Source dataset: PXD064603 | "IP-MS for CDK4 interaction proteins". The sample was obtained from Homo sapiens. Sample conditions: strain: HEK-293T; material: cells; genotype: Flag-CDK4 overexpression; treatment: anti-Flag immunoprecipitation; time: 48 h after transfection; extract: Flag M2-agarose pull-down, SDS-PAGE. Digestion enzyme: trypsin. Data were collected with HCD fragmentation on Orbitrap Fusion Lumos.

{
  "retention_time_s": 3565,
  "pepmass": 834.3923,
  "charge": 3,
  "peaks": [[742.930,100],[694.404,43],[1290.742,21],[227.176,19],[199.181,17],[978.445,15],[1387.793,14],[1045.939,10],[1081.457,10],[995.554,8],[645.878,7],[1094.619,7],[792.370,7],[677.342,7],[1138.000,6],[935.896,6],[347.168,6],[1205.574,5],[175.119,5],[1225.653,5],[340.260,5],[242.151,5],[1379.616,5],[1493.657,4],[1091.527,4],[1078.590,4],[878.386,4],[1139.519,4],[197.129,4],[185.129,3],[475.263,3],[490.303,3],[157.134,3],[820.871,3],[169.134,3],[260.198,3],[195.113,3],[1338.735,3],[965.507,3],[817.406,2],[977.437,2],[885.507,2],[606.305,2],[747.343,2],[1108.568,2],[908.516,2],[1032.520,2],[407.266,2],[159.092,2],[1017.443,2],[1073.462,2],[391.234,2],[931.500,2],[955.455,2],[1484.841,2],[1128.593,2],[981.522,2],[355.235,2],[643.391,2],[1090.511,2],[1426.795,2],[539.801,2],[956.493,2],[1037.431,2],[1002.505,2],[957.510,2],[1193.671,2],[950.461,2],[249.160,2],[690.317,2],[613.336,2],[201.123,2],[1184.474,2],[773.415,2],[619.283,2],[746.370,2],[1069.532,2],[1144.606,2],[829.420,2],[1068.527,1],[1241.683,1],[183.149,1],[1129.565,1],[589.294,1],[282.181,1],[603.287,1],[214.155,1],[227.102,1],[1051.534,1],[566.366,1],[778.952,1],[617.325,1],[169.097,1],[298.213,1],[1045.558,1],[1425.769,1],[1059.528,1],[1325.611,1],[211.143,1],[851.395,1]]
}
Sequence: LLLAGYDDFNC(pam)NIWDAMKGDR
Confidence: probable, 90%
Chemical formula: C110H165N29O34S2
Monoisotopic mass: 2500.1515 Da
Matched intensity: 33%
Backbone bonds with an ion: 17 of 20
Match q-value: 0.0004
Source protein: Guanine nucleotide-binding protein G(I)/G(S)/G(T) subunit beta-2 (GNB2, P62879)
Protein positions: 284-304
Precursor neutral mass: 2500.155 Da
Labelled peaks: 159.092 is W immonium; 175.119 is y1; 199.181 is a2; 227.176 is b2; 242.151 is int(LAG); 298.213 is int(LLA); 340.260 is b3; 347.168 is y3; 355.235 is int(LLAG); 475.263 is y4; 603.287 is y10++; 606.305 is y5; 677.342 is y6; 690.317 is y11++; 747.343 is y12++; 792.370 is y7; 820.871 is y13++; 878.386 is y14++; 935.896 is y15++; 978.445 is y8; 1037.431 is y17-NH3++; 1045.939 is y17++; 1081.457 is y18++; 1091.527 is y9; 1138.000 is y19++; 1205.574 is y10; 1379.616 is y11; 1493.657 is y12